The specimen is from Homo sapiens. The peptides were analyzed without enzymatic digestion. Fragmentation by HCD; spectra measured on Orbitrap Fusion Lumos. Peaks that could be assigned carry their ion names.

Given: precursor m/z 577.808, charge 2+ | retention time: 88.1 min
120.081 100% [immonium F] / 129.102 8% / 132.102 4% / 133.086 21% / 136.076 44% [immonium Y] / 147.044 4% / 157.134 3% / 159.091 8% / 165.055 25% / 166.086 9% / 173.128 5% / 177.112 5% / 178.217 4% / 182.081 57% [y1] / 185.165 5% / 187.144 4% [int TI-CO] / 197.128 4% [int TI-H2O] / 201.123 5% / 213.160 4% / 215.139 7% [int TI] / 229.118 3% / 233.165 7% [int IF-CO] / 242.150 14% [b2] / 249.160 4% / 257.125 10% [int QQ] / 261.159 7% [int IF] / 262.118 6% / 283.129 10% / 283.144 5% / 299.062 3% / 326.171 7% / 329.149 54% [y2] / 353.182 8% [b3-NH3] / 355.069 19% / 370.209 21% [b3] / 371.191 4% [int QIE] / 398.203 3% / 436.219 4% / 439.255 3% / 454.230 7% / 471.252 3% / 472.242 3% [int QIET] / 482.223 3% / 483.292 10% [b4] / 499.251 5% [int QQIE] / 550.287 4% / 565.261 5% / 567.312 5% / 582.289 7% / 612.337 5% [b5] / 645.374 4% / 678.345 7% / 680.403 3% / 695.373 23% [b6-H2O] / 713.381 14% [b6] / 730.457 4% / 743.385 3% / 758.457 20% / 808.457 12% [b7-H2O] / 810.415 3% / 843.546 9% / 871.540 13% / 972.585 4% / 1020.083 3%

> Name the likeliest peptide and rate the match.
* IQQIETIFY (99%)

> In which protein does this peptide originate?
Active breakpoint cluster region-related protein (ABR, Q12979), residues 133 to 141.

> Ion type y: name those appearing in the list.
y1 and y2.